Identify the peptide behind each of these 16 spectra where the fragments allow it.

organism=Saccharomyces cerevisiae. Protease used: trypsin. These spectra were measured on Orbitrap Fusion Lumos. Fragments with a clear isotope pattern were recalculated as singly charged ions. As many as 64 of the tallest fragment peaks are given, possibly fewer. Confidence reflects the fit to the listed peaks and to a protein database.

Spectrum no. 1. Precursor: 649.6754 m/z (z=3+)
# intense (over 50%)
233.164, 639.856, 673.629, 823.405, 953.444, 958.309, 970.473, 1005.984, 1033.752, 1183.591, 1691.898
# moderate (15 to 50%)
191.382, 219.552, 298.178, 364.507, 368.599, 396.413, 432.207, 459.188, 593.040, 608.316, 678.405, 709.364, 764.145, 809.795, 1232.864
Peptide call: LFYNLLNVFNTANTFR [90%]
Mods: none
Mass error: -0.3 ppm
Protein: Exocyst complex component SEC8 (SEC8, P32855)
Measured neutral mass: 1946.004 Da
Annotated peaks:
823.405 y7
970.473 y8
953.444 y8-NH3
1183.591 y10
233.164 a2
608.316 y5
709.364 y6

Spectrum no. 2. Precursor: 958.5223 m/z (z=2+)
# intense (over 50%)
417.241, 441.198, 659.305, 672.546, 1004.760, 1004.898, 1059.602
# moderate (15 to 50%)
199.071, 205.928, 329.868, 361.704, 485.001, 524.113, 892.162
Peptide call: [Gln->pyro-Glu]-QISEFAVVTLEQTLINK [60%]; none of these [40%]
Measured neutral mass: 1915.030 Da
Annotated peaks:
659.305 b6
441.198 b4
1059.602 y9

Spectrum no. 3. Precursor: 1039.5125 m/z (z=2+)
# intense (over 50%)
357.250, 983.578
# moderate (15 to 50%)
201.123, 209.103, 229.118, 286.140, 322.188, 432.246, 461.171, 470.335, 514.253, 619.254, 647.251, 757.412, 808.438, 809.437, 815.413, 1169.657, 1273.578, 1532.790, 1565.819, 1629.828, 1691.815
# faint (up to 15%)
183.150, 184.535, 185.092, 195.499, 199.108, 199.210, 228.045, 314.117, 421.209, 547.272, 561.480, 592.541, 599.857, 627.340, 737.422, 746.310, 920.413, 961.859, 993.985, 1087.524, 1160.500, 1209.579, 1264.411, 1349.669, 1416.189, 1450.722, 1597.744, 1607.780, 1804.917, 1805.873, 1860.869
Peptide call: VEGYPSM[Oxidation]EWPTSLDIPLK [90%]
Mods: oxidation on M7
Mass error: +1.3 ppm
Protein: RNA polymerase-associated protein CTR9 (CTR9, P89105)
Measured neutral mass: 2077.010 Da
Annotated peaks:
983.578 y9
357.250 y3
1169.657 y10
286.140 b3
461.171 internal PSM[Oxidation]E
815.413 y14++
470.335 y4
1565.819 y14-CH4SO
229.118 b2
1629.828 y14
201.123 a2
647.251 internal PSM[Oxidation]EW
514.253 internal PTSLD
627.340 internal PTSLDI

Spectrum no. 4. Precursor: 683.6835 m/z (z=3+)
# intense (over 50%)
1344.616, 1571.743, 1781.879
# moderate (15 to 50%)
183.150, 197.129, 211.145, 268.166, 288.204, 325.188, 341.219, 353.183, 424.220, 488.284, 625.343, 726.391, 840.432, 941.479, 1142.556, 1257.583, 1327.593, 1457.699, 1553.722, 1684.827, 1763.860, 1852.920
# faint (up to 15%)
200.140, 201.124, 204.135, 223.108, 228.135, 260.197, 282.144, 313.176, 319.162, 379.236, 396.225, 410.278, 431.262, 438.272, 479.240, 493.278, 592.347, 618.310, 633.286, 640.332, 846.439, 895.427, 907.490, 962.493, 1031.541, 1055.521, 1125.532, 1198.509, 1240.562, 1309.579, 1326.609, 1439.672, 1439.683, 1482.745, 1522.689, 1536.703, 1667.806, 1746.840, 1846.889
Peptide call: VPAPLNLSDSNTNTHGGNIK [99%]
Mods: none
Mass error: -0.0 ppm
Protein: Down-regulator of invasive growth 1 (DIG1, Q03063)
Measured neutral mass: 2048.029 Da
Annotated peaks:
1344.616 y13
1571.743 y15
1781.879 y17
325.188 internal PLN
197.129 b2
488.284 y5
1457.699 y14
1142.556 y11
183.150 internal PL-CO
625.343 y6
1257.583 y12
1763.860 y17-H2O
1327.593 y13-NH3
840.432 y8
1553.722 y15-H2O
941.479 y9
726.391 y7
1684.827 y16
341.219 internal LNL
211.145 internal PL
1852.920 y18
268.166 b3
228.135 internal LN
200.140 internal LN-CO
1055.521 y10
260.197 y2
438.272 internal PLNL
1125.532 y11-NH3
640.332 internal PLNLSD
313.176 y6++
1439.683 y14-H2O
592.347 b6
201.124 internal LS
1240.562 y12-NH3
379.236 internal PAPL
396.225 internal APLN
1667.806 y16-NH3
895.427 b18++
1326.609 y13-H2O
618.310 y18+++
907.490 b9
431.262 y4
493.278 internal PAPLN

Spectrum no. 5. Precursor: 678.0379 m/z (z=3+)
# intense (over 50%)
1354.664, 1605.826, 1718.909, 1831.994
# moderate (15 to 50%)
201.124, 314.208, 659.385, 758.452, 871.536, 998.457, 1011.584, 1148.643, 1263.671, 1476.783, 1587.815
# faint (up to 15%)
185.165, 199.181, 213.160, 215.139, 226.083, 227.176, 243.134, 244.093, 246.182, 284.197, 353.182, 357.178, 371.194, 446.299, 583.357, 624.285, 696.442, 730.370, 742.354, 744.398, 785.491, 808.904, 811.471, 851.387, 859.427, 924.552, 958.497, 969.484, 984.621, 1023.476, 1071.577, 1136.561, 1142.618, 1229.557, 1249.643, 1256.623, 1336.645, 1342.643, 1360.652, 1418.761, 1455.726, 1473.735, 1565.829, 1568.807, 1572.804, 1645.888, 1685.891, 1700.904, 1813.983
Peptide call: SLLIENVDHSIDLHSIVK [99%]
Mods: none
Mass error: -4.0 ppm
Protein: RNA-binding protein NAB6 (NAB6, Q03735)
Measured neutral mass: 2031.092 Da
Annotated peaks:
1831.994 y16
1718.909 y15
1605.826 y14
201.124 b2
1587.815 y14-H2O
1476.783 y13
1148.643 y10
1263.671 y11
1011.584 y9
314.208 b3
199.181 internal LL-CO
1568.807 b14-H2O
696.442 y6
1813.983 y16-H2O
244.093 internal EN
583.357 y5
185.165 internal IV-CO
446.299 y4
811.471 y7
1700.904 y15-H2O
227.176 internal LL
924.552 y8
246.182 y2
213.160 internal IV
243.134 internal IE
215.139 y4-NH3++
226.083 internal EN-H2O
357.178 internal IEN

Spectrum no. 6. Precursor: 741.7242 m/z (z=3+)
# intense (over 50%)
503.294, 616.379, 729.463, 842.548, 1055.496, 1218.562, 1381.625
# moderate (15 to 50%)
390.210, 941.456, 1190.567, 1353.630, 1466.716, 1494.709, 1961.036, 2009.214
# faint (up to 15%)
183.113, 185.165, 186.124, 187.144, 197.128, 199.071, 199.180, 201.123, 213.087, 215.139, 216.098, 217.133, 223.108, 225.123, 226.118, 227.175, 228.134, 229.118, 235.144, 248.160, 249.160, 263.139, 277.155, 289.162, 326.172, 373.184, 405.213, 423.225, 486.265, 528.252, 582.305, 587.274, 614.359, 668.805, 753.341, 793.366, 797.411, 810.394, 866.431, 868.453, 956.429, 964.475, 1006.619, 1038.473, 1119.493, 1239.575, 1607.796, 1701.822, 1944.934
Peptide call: YVYRPFDNYYIILITNR [99%]
Mods: none
Mass error: -0.7 ppm
Protein: Coatomer subunit delta (RET2, P43621)
Measured neutral mass: 2222.151 Da
Annotated peaks:
1218.562 b9
729.463 y6
1381.625 b10
616.379 y5
842.548 y7
503.294 y4
1055.496 b8
1494.709 b11
1190.567 a9
1353.630 a10
1961.036 y15
941.456 b7
390.210 y3
1466.716 a11
249.160 internal YI-CO
199.180 internal II-CO
235.144 a2
215.139 internal IT
1607.796 b12
227.175 internal II
582.305 b4
528.252 b8++
197.128 internal IT-H2O
187.144 internal IT-CO
277.155 internal YI
289.162 y2
263.139 b2
373.184 y3-NH3
216.098 internal TN
486.265 y4-NH3
1038.473 b8-NH3

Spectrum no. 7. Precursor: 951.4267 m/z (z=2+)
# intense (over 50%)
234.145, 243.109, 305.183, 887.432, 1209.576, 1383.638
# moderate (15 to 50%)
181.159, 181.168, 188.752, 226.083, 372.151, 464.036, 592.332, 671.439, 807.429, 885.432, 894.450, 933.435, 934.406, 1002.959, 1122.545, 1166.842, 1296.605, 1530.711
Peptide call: NGAEFSSSNNSSQSTVASK [99%]
Mods: none
Mass error: -0.5 ppm
Protein: Protein JSN1 (JSN1, P47135)
Measured neutral mass: 1900.839 Da
Annotated peaks:
1383.638 y14
243.109 b3
305.183 y3
1209.576 y12
234.145 y2
1530.711 y15
372.151 b4
226.083 b3-NH3
894.450 y9
1122.545 y11
1296.605 y13
807.429 y8
592.332 y6

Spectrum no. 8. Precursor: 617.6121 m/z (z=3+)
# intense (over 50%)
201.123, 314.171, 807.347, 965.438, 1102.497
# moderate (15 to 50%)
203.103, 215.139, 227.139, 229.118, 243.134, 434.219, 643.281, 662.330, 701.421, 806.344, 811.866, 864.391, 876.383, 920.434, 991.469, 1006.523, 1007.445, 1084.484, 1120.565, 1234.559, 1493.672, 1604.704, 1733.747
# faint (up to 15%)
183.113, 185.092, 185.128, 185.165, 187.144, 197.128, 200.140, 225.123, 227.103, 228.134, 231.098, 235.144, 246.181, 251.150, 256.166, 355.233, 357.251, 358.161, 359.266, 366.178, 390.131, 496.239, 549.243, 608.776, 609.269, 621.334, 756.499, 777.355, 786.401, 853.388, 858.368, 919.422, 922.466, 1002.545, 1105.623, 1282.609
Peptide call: VEEYDLHTSDIDMQR [99%]
Mods: none
Mass error: -0.4 ppm
Protein: Kelch repeat-containing protein 1 (KEL1, P38853)
Measured neutral mass: 1849.814 Da
Annotated peaks:
965.438 y8
1102.497 y9
201.123 a2
1733.747 y14-H2O
864.391 y7
229.118 b2
811.866 y13++
1084.484 y9-H2O
434.219 y3
1604.704 y13-H2O
1493.672 y12
662.330 y5
876.383 y14++
366.178 internal DLH
549.243 y4
777.355 y6
358.161 b3

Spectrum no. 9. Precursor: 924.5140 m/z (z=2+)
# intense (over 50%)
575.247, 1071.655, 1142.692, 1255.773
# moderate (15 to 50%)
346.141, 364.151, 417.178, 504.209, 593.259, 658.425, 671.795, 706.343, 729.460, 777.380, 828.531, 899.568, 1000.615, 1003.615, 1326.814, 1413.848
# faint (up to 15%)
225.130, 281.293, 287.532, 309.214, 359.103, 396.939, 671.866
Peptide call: AGKFSNTLSNLLPSISAK [60%]; none of these [40%]
Measured neutral mass: 1847.013 Da
Annotated peaks:
1142.692 y11
828.531 y8
706.343 b7

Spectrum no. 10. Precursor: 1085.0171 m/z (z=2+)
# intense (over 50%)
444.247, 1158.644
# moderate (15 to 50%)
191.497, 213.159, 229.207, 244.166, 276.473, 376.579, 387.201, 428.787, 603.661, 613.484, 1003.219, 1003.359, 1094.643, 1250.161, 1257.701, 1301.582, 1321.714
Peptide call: DSDSNESLYPLALLM[Oxidation]DELK [60%]; none of these [40%]
Measured neutral mass: 2168.020 Da
Annotated peaks:
1158.644 y10
1094.643 y10-CH4SO
1321.714 y11
1257.701 y11-CH4SO

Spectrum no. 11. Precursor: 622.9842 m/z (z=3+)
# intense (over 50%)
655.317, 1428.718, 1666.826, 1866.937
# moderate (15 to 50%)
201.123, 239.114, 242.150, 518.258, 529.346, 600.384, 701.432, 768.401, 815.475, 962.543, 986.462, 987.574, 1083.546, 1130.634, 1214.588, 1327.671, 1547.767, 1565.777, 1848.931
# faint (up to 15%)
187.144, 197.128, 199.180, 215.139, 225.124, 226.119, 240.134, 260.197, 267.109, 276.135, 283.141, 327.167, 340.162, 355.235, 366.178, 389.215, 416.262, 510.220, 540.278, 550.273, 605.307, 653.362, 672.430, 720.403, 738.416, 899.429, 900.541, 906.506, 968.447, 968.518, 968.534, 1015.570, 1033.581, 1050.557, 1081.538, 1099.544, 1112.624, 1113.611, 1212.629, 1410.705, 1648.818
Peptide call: TVTHTLMDSLLHEVDR [99%]
Mods: none
Mass error: +0.1 ppm
Protein: Vacuole morphology and inheritance protein 14 (VAC14, Q06708)
Measured neutral mass: 1865.931 Da
Annotated peaks:
655.317 y5
1866.937 precursor
1666.826 y14
1428.718 y12
1565.777 y13
768.401 y6
1214.588 y10
518.258 y4
1547.767 y13-H2O
1327.671 y11
1083.546 y9
239.114 internal TH
201.123 b2
986.462 b9
1648.818 y14-H2O
550.273 b10++
968.518 y8
389.215 y3
899.429 b8
1081.538 b10-H2O
340.162 internal THT
968.447 b9-H2O
187.144 internal TL-CO
215.139 internal TL
1099.544 b10
1410.705 y12-H2O
540.278 b5
653.362 b6
267.109 internal HE
366.178 internal HEV
197.128 internal TL-H2O
1212.629 b11

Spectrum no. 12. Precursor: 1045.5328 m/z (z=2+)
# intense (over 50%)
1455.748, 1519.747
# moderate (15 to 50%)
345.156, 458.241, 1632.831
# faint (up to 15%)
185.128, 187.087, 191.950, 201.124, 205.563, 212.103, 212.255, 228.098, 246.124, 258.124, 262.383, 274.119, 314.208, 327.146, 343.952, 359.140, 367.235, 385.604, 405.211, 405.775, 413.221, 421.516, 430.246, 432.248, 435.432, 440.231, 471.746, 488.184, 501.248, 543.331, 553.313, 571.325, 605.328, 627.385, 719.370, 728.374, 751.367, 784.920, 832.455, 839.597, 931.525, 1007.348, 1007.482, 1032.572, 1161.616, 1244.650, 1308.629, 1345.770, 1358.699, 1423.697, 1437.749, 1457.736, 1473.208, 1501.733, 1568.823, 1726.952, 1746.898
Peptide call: SWALLPNM[Oxidation]ETVLNSLTER [99%]
Mods: oxidation on M8
Mass error: -0.2 ppm
Protein: Eukaryotic translation initiation factor 3 subunit C (NIP1, P32497)
Measured neutral mass: 2089.051 Da
Annotated peaks:
1455.748 y13-CH4SO
1519.747 y13
345.156 b3
1632.831 y14
458.241 b4
274.119 b2
832.455 y7
1032.572 y9
1568.823 y14-CH4SO
1161.616 y10
719.370 y6
931.525 y8
440.231 b4-H2O
1358.699 y12-CH4SO
246.124 a2
1244.650 y11-CH4SO
212.103 internal PN
605.328 y5
571.325 b5
543.331 a5
553.313 b5-H2O
1501.733 y13-H2O
359.140 internal PNM[Oxidation]
430.246 a4
258.124 internal WA
327.146 b3-H2O
751.367 y13-H2O++
405.211 y3
185.128 internal AL
314.208 internal TVL
201.124 internal TV
488.184 internal PNM[Oxidation]E

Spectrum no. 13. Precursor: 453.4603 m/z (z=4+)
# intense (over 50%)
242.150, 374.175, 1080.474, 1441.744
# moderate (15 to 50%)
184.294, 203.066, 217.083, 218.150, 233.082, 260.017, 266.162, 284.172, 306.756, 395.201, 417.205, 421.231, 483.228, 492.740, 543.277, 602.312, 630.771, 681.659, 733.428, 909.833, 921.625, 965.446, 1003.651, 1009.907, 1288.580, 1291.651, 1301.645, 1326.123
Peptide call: IQVSDTSDDETQAHHK [90%]
Mods: none
Mass error: -0.5 ppm
Protein: Pre-rRNA-processing protein RIX1 (RIX1, P38883)
Measured neutral mass: 1809.812 Da
Annotated peaks:
242.150 b2
1080.474 y9
483.228 y8++
543.277 b5
965.446 y8
266.162 y2-H2O
421.231 y3
284.172 y2
417.205 y7-NH3++

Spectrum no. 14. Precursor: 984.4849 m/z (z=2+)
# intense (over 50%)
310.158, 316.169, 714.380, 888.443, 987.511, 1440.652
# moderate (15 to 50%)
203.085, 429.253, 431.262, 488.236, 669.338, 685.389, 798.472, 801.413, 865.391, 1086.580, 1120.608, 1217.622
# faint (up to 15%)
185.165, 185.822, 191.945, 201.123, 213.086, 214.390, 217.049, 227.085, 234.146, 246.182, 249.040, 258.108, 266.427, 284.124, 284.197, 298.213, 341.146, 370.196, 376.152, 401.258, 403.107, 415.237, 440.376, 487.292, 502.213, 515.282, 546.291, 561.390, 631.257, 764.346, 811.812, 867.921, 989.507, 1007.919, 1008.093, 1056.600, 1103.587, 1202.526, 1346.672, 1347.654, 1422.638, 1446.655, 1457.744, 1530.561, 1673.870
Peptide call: MAILVPDYTVTATDDQSK [90%]
Mods: none
Mass error: -0.3 ppm
Protein: Steryl acetyl hydrolase 1 (SAY1, P53324)
Measured neutral mass: 1966.955 Da
Annotated peaks:
1440.652 y13
316.169 b3
203.085 b2
865.391 y8
429.253 b4
1422.638 y13-H2O
401.258 a4
1103.587 b10
298.213 internal AIL
764.346 y7
376.152 internal PDY
234.146 y2

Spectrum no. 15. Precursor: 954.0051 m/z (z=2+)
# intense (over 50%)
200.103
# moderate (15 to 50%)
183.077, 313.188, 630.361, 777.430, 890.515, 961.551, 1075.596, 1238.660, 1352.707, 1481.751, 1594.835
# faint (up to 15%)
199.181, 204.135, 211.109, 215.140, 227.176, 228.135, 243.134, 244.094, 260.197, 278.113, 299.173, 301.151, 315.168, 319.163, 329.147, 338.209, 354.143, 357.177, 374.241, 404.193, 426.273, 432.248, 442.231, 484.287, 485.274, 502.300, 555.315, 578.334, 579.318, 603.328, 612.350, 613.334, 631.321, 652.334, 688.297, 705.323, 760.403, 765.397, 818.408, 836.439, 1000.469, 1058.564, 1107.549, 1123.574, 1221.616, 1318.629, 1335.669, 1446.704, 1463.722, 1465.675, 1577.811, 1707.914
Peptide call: AQILENYNALFQQNIK [99%]
Mods: none
Mass error: +0.4 ppm
Protein: Nucleoporin NUP192 (NUP192, P47054)
Measured neutral mass: 1905.996 Da
Annotated peaks:
200.103 b2
777.430 y6
313.188 b3
1481.751 y12
1075.596 y9
1352.707 y11
1594.835 y13
890.515 y7
1238.660 y10
630.361 y5
961.551 y8
183.077 b2-NH3
502.300 y4
1335.669 y11-NH3
1463.722 y12-H2O
374.241 y3
228.135 internal NI
485.274 y4-NH3
199.181 internal IL-CO
613.334 y5-NH3
227.176 internal IL
484.287 y4-H2O
243.134 internal LE
1707.914 y14
426.273 b4
357.177 internal LEN
404.193 internal FQQ
278.113 internal NY
652.334 b6-NH3
1058.564 y9-NH3
215.140 internal LE-CO
555.315 b5
1577.811 y13-NH3
760.403 y6-NH3
260.197 y2
244.094 internal EN
299.173 internal NAL
1000.469 b9-NH3

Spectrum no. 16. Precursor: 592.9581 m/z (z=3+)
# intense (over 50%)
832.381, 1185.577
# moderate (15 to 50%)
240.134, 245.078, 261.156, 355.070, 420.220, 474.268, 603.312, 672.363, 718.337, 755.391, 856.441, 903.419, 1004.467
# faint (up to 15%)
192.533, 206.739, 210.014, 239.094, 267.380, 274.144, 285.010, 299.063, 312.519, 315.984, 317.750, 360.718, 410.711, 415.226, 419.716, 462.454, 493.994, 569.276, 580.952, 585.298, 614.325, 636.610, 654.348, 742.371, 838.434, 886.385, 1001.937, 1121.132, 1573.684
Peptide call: EKLETATTANDENVNK [99%]
Mods: none
Mass error: -0.7 ppm
Protein: Intracellular protein transport protein USO1 (USO1, P25386)
Measured neutral mass: 1775.852 Da
Annotated peaks:
832.381 y7
903.419 y8
718.337 y6
261.156 y2
603.312 y5
856.441 b8-H2O
755.391 b7-H2O
474.268 y4
245.078 internal DE
672.363 b6
240.134 b2-H2O
1004.467 y9
886.385 y8-NH3
654.348 b6-H2O
585.298 y5-H2O